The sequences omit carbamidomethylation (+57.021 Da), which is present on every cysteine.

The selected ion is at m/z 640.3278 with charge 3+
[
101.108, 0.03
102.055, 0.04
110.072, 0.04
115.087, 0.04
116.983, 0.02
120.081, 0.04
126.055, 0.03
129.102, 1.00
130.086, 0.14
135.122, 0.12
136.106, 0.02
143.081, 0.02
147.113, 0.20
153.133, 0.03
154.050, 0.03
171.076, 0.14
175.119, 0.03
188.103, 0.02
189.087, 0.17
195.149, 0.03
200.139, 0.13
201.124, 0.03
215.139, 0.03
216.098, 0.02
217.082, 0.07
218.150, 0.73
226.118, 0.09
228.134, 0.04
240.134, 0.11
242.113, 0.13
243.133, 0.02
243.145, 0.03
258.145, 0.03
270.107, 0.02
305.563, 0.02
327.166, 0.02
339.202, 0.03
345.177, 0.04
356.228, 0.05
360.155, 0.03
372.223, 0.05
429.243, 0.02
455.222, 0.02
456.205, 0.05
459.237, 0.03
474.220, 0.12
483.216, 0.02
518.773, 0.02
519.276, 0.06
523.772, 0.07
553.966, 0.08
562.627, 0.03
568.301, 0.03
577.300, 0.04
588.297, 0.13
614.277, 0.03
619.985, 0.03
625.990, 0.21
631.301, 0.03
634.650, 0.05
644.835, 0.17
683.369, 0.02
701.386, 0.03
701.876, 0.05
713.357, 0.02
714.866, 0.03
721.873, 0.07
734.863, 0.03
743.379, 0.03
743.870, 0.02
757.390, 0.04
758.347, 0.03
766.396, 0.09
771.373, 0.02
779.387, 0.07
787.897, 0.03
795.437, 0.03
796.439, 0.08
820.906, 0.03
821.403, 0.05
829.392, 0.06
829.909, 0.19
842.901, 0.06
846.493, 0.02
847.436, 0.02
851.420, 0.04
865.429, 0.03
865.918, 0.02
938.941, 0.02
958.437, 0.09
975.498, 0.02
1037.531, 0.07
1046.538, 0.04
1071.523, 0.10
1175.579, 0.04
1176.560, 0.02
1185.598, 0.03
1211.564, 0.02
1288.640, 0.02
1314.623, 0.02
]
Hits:
  SEKER(+0.98)IEAQNRPFDAK: 0.90
Modifications: citrullination on R5; Chemical formula: C81H131N25O29; Calculated mass: 1917.9545 Da; Intensity explained: 54%; Source protein: Myosin-2 (Myh2, G3UW82); Precursor neutral mass: 1917.962 Da
Ions assigned: {"101.108": "imm. K", "102.055": "imm. E", "120.081": "imm. F", "129.102": "y1-H2O", "130.086": "y1-NH3", "147.113": "y1", "189.087": "a2", "200.139": "y2-H2O", "201.124": "y2-NH3", "217.082": "b2", "218.150": "y2", "327.166": "b3-H2O", "345.177": "b3", "360.155": "int. PFD", "456.205": "b4-H2O", "474.220": "b4", "523.772": "y9^2", "568.301": "y14^3", "577.300": "y5", "588.297": "y10^2", "614.277": "b5-NH3", "631.301": "b5", "634.650": "precursor-NH3^3", "644.835": "y11^2", "714.866": "y12-NH3^2", "779.387": "y13-NH3^2", "787.897": "y13^2", "842.901": "b14-NH3^2", "847.436": "y7", "851.420": "b14^2", "975.498": "y8", "1046.538": "y9", "1175.579": "y10"}

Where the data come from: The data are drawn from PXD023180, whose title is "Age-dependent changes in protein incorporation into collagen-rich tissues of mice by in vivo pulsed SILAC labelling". Species: Mus musculus. Sample conditions: treatment: pulsed SILAC heavy lysine diet. The proteins had been digested by trypsin. Acquired with HCD fragmentation.